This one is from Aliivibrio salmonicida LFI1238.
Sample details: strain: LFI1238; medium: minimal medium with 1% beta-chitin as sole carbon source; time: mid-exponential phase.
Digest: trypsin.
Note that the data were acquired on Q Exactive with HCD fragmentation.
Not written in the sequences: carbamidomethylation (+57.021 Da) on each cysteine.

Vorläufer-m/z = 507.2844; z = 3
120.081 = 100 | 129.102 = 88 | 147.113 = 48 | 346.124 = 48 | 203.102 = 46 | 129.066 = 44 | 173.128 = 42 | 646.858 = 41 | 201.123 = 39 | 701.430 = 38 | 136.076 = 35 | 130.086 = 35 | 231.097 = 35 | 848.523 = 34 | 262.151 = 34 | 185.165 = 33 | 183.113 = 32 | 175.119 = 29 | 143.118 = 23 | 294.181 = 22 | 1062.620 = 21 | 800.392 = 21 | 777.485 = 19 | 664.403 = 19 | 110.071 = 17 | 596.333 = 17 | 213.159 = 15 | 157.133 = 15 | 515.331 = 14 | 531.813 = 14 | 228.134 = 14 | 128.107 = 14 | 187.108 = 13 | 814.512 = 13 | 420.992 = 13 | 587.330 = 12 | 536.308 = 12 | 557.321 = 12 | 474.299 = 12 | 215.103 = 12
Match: GAVTEDVALKEIFK
Match confidence: 0.99
Modified residues: none | Calculated mass: 1518.8294 Da | Precursor mass error: +1.3 ppm | Matched intensity: 72% | Cleavages seen: 11 of 13 | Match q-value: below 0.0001 | Protein's organism: Aliivibrio salmonicida | Measured neutral mass: 1518.831 Da | Residues the ladder does not order: G1-A2, E11-I12
Marked peaks: 120.081 F immonium, 129.066 b2, 129.102 y1-H2O, 130.086 y1-NH3, 147.113 y1, 173.128 internal VT-CO, 183.113 internal VT-H2O, 187.108 internal DV-CO, 201.123 internal VT, 203.102 internal TE-CO, 215.103 internal DV, 228.134 b3, 231.097 internal TE, 294.181 y2, 346.124 internal TED, 474.299 y8²⁺, 531.813 y9²⁺, 536.308 y4, 587.330 y10-H2O²⁺, 596.333 y10²⁺, 646.858 y11²⁺, 664.403 y5, 777.485 y6, 848.523 y7, 1062.620 y9